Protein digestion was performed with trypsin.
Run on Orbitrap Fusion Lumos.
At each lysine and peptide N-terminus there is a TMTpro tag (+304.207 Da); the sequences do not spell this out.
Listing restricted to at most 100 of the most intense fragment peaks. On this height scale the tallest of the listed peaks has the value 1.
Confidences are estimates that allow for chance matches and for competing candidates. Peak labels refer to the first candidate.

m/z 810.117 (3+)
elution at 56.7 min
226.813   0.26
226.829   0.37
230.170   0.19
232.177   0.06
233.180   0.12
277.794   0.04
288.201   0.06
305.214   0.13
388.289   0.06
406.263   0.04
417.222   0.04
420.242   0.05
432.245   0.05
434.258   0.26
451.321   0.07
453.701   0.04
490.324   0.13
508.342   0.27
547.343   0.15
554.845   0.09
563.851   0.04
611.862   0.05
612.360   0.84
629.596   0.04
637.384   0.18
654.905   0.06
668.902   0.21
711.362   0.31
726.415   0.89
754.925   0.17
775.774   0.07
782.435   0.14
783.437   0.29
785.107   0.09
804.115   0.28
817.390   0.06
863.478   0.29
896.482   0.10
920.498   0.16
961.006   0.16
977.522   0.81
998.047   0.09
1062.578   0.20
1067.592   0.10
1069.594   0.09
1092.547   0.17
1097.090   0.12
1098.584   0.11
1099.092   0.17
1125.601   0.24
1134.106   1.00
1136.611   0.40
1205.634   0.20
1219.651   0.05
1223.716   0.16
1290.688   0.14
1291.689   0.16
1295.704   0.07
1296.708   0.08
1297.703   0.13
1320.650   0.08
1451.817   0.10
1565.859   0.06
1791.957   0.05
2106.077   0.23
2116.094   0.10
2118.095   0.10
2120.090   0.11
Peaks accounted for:
y2 +KG	508.342
y3 +E	637.384
y5 +PE	863.478
y5++	432.245
y6 +G	920.498
y7 +G	977.522
y8 +N(+0.98)	1092.547
y9 +I	1205.634
y10 +D	1320.650
y13++ +LKE	998.047
b1 +E	434.258
b2 +L	547.343
b3++ +K	490.324
b4++ +E	554.845
b5 +D	1223.716
b5++	612.360
b6++ +I	668.902
b7 +N(+0.98)	1451.817
b7++	726.415
b8++ +G	754.925
b9 +G	1565.859
b9++	783.437
b11 +PE	1791.957
b11++	896.482
b12++ +E	961.006
a1	406.263
precursor-H2O+++	804.115
intact tag	305.214
Proposed sequence: ELKEDIN(+0.98)GGPEEKG
Confidence: 0.99
Other possibilities: none
PTMs: deamidation on N7 | Theoretical neutral mass: 2427.3315 Da | Share of listed intensity explained: 52% | Organism: Bdellovibrio bacteriovorus | Order taken from the database: P10-E11, K13-G14